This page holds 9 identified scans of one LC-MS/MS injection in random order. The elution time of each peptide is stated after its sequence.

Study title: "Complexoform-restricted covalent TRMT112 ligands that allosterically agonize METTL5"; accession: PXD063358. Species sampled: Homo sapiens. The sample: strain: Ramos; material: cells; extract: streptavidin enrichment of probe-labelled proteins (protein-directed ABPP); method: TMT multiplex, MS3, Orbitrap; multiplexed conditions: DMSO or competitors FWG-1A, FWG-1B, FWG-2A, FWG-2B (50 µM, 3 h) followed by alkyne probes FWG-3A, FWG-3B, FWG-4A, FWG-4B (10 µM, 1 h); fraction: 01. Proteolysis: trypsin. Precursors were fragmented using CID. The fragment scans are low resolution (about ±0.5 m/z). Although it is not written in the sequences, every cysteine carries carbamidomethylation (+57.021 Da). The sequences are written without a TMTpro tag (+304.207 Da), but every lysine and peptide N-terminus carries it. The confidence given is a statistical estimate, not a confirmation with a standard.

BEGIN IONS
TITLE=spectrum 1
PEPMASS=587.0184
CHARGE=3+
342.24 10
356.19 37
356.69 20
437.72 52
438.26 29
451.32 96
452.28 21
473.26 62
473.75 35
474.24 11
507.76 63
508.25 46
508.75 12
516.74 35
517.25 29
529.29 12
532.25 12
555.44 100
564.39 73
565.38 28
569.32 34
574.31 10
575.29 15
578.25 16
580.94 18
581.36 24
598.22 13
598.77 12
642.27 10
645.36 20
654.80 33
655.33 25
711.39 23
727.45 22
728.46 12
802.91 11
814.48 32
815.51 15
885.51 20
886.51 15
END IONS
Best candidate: IVGHYASYIK (confidence 99%)
Ion assignments: b4^2+ at 356.19, b5^2+ at 437.72, y1 at 451.32, y1 13C at 452.28, b6^2+ at 473.26, b7-18^2+ at 507.76, b7^2+ at 516.74, y2 at 564.39, y2 13C at 565.38, b3 at 574.31, b8^2+ at 598.22, b9^2+ at 654.80, b4 at 711.39, y3 at 727.45, y3 13C at 728.46, y4 at 814.48, y4 13C at 815.51, y5 at 885.51
Recorded at 63.0 min

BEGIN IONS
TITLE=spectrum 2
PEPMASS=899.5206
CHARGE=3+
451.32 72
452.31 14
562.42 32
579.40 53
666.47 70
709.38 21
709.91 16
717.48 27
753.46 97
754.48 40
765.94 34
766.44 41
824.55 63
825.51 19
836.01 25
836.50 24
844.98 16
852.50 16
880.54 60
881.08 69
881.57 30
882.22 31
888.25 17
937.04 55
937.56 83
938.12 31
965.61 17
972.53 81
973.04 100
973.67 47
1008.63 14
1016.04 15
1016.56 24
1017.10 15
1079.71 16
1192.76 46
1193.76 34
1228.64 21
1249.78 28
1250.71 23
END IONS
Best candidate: LAEAYLNLGPALSAALASSQK (confidence 99%)
Ion assignments: y1 at 451.32, y1 13C at 452.31, y2 at 579.40, y3 at 666.47, b11^2+ at 709.38, y4 at 753.46, y4 13C at 754.48, b12^2+ at 766.44, y5 at 824.55, y5 13C at 825.51, b14-18^2+ at 836.01, b14^2+ at 844.98, b5 at 852.50, b15^2+ at 880.54, b16^2+ at 937.04, y6 at 937.56, b6 at 965.61, b17^2+ at 973.04, y7 at 1008.63, b18^2+ at 1016.56, y8 at 1079.71, b8 at 1192.76, b8 13C at 1193.76, b9 at 1249.78, b9 13C at 1250.71
Recorded at 162.9 min

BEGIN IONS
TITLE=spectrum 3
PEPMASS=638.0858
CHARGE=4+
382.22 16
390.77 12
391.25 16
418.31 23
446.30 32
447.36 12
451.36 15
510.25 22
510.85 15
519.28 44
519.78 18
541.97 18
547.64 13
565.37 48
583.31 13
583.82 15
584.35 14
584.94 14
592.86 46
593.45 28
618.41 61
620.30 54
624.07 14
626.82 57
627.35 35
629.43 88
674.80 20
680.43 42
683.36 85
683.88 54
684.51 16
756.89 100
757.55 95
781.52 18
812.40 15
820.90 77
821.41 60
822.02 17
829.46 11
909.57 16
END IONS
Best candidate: LFDTQQFLSELQAFAHHGR (confidence 99%)
Ion assignments: b1 at 418.31, b2 at 565.37, y10^2+ at 583.31, y11^2+ at 626.82, b3 at 680.43, y12^2+ at 683.36, y13^2+ at 756.89, b4 at 781.52, y14^2+ at 820.90, b5 at 909.57
Recorded at 148.6 min

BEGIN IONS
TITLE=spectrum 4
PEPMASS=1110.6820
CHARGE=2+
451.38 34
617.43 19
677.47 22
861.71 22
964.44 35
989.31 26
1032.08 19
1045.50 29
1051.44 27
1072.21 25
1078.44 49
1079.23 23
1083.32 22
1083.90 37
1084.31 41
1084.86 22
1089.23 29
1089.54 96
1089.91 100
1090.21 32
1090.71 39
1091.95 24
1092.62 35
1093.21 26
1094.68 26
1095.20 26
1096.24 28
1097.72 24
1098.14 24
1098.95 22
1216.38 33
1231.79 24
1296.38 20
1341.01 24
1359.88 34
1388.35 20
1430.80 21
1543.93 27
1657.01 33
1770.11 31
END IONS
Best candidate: AIQLNSNSVQALLLK (confidence 99%)
Ion assignments: y1 at 451.38, b3 at 617.43, y3 at 677.47, y5 at 861.71, b7 at 1045.50, b9 at 1231.79, b10 at 1359.88, b11 at 1430.80, b12 at 1543.93, b13 at 1657.01, b14 at 1770.11
Recorded at 125.2 min

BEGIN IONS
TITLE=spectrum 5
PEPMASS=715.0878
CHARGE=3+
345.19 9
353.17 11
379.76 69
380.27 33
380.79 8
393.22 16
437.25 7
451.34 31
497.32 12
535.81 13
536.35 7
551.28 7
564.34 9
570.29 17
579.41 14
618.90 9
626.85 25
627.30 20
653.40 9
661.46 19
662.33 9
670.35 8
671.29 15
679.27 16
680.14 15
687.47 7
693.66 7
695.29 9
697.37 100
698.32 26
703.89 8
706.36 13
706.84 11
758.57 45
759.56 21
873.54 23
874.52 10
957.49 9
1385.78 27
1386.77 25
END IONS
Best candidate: QMFFVISLDPPIK (confidence 99%)
Ion assignments: y4^2+ at 379.76, y5^2+ at 437.25, y1 at 451.34, b6^2+ at 535.81, a2 at 536.35, b2 or y2 at 564.34, b7-18^2+ at 570.29, b7^2+ at 579.41, b8-18^2+ at 626.85, y3 at 661.46, y3 13C at 662.33, b9^2+ at 693.66, y4 at 758.57, y4 13C at 759.56, y5 at 873.54, y5 13C at 874.52, b5 at 957.49, b9 at 1385.78, b9 13C at 1386.77
Recorded at 155.8 min

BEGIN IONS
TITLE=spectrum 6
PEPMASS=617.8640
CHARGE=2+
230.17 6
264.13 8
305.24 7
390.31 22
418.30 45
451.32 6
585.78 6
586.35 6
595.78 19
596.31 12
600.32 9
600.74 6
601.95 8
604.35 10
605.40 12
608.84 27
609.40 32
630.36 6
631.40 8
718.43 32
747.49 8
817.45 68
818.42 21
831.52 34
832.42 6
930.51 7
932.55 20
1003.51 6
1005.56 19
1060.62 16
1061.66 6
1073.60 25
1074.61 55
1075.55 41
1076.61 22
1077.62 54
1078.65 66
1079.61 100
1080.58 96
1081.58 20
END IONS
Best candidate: IWNLTQR (confidence 99%)
Ion assignments: a1 at 390.31, b1 at 418.30, b2-18 at 586.35, b2 at 604.35, prec-18^2+ at 608.84, y5 at 631.40, b3 at 718.43, y6 at 817.45, y6 13C at 818.42, b4 at 831.52, b4 13C at 832.42, b5 at 932.55, b6 at 1060.62, b6 13C at 1061.66
Recorded at 67.1 min

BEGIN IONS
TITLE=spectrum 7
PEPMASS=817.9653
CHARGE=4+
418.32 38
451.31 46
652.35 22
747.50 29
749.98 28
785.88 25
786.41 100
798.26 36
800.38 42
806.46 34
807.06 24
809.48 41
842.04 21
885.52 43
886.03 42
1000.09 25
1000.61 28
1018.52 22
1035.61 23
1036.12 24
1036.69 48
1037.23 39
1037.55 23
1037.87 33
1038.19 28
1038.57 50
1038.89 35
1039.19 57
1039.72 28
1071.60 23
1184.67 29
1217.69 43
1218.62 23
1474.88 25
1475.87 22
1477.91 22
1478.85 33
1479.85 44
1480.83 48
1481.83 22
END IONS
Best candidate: LVTEMGTYATQSALSSSRPTKK (confidence 99%)
Ion assignments: b1 at 418.32, y1 at 451.31, b4 at 747.50, y8^2+ at 749.98, y17^3+ at 798.26, y9^2+ at 806.46, y11^2+ at 885.52, y13^2+ at 1000.09, b7-18 at 1018.52, y14^2+ at 1035.61, b7 at 1036.69, b20-18^2+ at 1184.67
Recorded at 82.0 min

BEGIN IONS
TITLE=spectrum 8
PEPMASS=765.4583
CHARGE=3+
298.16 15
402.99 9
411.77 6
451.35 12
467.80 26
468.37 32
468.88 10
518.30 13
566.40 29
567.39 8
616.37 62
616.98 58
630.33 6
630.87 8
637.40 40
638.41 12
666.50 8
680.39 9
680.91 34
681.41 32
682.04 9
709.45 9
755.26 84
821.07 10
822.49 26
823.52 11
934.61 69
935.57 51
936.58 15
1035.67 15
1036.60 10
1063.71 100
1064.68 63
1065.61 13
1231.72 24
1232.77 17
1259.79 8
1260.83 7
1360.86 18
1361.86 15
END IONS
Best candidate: VFGTLLQPVTPSLADK (confidence 99%)
Ion assignments: b5^2+ at 411.77, y1 at 451.35, y6^2+ at 467.80, y7^2+ at 518.30, y2 at 566.40, y2 13C at 567.39, y9^2+ at 616.37, b9^2+ at 630.87, y3 at 637.40, y3 13C at 638.41, y10^2+ at 680.39, b10^2+ at 681.41, b4 at 709.45, b5 at 822.49, b5 13C at 823.52, y6 at 934.61, y7 at 1035.67, y7 13C at 1036.60, b7 at 1063.71, b7 13C at 1064.68, y9 at 1231.72, y9 13C at 1232.77, b9 at 1259.79, b9 13C at 1260.83, b10 at 1360.86, b10 13C at 1361.86
Recorded at 133.5 min

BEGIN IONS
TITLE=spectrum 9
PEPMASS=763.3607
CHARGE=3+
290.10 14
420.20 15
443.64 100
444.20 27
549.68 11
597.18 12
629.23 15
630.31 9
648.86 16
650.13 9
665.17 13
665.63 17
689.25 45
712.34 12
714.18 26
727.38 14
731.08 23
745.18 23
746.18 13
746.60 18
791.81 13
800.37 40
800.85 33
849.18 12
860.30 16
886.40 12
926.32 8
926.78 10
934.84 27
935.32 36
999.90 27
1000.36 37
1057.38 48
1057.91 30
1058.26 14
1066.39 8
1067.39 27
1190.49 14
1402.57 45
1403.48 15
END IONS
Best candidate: DGPDGNSNEPDTRPLEDR (confidence 99%)
Ion assignments: y2 at 290.10, b1 at 420.20, y7^2+ at 443.64, y9^2+ at 549.68, y5 at 629.23, b4 at 689.25, y14^2+ at 800.37, b6 at 860.30, y7 at 886.40, y17^2+ at 934.84, b16^2+ at 1000.36, b17^2+ at 1057.38, b9 at 1190.49, b11 at 1402.57, b11 13C at 1403.48
Recorded at 20.9 min